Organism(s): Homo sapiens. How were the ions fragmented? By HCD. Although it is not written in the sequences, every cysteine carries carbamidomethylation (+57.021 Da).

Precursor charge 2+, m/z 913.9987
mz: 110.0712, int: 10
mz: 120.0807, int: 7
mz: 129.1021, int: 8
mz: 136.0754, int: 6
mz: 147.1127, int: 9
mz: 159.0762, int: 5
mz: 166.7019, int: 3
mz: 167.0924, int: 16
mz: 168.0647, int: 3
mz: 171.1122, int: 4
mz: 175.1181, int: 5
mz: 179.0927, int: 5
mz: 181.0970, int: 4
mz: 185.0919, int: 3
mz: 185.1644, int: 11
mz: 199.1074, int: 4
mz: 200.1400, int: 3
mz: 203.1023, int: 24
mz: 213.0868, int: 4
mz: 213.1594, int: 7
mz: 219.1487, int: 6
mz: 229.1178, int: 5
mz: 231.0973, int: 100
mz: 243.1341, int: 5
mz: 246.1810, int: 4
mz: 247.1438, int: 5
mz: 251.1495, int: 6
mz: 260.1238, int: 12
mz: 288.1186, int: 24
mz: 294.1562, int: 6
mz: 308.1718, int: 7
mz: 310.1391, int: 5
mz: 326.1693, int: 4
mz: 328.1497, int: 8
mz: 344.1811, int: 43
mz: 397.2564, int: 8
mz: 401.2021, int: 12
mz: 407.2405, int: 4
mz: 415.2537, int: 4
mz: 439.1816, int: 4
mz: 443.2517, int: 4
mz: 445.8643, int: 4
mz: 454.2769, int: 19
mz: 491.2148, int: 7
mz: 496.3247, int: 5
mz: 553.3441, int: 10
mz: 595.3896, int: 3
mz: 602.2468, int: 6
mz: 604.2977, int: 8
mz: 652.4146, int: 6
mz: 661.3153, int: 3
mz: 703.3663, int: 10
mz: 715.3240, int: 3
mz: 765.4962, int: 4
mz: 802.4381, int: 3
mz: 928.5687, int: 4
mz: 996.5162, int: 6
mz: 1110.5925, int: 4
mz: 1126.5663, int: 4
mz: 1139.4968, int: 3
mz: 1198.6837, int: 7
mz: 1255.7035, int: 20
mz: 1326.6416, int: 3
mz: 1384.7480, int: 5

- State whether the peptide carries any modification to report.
  Negative.

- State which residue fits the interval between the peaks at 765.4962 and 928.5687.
  Peak-to-peak difference 163.0725; matches tyrosine (Y), residue mass 163.0633.

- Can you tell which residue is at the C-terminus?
  That is glycine (G).

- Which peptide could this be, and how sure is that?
  TELVEPTEYLVVHLKG
ID confidence: near certain, 99%
Runners-up: -

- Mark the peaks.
  110.0712 (immonium H), 136.0754 (immonium Y), 171.1122 (int PT-CO), 181.0970 (int PT-H2O), 185.1644 (int LV-CO), 199.1074 (int PT), 203.1023 (a2), 213.0868 (b2-H2O), 213.1594 (int LV), 229.1178 (int VE), 231.0973 (b2), 243.1341 (int EL), 251.1495 (int HL), 310.1391 (int EPT-H2O), 326.1693 (b3-H2O), 328.1497 (int EPT), 344.1811 (b3), 415.2537 (a4), 443.2517 (b4), 454.2769 (y4), 491.2148 (int PTEY), 553.3441 (y5), 604.2977 (int PTEYL), 652.4146 (y6), 703.3663 (int PTEYLV), 765.4962 (y7), 928.5687 (y8), 1255.7035 (y11), 1384.7480 (y12)

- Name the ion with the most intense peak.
  The identity of the m/z 231.0973 peak is b2: the first 2 residues (TE), charge 1+.

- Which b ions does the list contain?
  b2, b3 and b4.

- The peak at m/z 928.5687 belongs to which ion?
  m/z 928.5687 is due to y8, that is, the last 8 residues (YLVVHLKG), charge 1+.

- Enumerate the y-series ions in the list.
  y4, y5, y6, y7, y8, y11 and y12.